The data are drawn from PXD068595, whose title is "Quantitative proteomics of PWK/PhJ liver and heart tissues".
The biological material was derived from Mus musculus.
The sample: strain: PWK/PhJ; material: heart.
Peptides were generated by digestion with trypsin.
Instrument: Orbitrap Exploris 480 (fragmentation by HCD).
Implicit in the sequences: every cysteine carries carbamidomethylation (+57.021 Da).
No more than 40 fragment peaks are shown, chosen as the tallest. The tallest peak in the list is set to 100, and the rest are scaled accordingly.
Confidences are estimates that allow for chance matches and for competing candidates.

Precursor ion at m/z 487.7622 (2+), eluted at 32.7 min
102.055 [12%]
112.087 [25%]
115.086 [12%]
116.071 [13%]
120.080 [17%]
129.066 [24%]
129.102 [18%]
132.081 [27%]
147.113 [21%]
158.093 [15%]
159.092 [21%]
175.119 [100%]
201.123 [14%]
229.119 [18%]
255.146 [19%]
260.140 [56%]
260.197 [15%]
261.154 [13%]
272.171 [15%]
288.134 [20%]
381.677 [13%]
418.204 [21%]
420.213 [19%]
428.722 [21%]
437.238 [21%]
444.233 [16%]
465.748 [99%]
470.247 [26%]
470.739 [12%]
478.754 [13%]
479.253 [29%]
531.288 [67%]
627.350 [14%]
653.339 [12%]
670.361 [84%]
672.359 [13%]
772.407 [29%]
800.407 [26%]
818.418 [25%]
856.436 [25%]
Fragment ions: 175.119 y1, 670.361 y5-NH3, 531.288 y4, 260.140 a2, 479.253 p-NH3^2, 772.407 a6, 800.407 b6, 856.436 y6-NH3, 112.087 imm R-NH3, 418.204 y3, 428.722 y6-NH3^2, 437.238 y6^2, 159.092 imm W, 288.134 b2, 444.233 b3, 158.093 y1-NH3, 478.754 p-H2O^2, 102.055 imm E
Putative IDs:
- TWRLNER [firm, 98%]
Mods: none
Precursor error: +0.5 ppm
Bonds covered: 5 of 6
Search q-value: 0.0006
Order taken from the database: N5-E6